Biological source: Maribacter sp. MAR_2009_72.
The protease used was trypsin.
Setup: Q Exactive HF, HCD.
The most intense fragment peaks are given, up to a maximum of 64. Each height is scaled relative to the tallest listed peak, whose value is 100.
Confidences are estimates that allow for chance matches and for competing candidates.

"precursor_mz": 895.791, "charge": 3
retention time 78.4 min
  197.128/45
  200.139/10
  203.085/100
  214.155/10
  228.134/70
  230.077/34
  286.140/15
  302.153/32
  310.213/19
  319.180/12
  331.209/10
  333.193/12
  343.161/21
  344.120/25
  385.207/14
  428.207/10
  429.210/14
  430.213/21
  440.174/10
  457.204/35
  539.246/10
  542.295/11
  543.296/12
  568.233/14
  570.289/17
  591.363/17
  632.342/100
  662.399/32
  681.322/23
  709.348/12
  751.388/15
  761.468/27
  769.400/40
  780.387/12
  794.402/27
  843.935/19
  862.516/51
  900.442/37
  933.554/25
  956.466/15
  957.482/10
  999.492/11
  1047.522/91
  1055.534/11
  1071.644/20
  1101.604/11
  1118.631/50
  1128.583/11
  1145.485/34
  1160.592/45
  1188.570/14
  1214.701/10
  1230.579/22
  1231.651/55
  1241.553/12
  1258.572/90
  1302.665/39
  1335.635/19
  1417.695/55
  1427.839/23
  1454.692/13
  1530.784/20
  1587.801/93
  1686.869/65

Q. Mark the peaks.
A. 333.19 is y2 +WK, 632.34 is y5 +PTT, 769.40 is y6 +H, 385.21 is y6(2+), 900.44 is y7 +M, 1160.59 is y9 +IF, 1302.67 is y11 +AA, 1417.70 is y12 +D, 709.35 is y12(2+), 1530.78 is y13 +L, 1587.80 is y14 +G, 794.40 is y14(2+), 1686.87 is y15 +V, 843.94 is y15(2+), 1128.58 is y20(2+), 203.09 is b2 +AM, 302.15 is b3 +V, 430.21 is b4 +Q, 543.30 is b5 +L, 999.49 is b9, 751.39 is y6-H2O, 200.14 is VQ-CO internal, 228.13 is VQ internal, 230.08 is ND internal, 286.14 is GLD internal, 343.16 is LND internal, 344.12 is NDN internal, 457.20 is LNDN internal

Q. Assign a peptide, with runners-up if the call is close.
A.
- AMVQLNDNIVGLDAAIFMHPTTWK: confident

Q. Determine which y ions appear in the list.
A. y2, y5, y6, y7, y9, y11, y12, y13, y14, y15 and y20.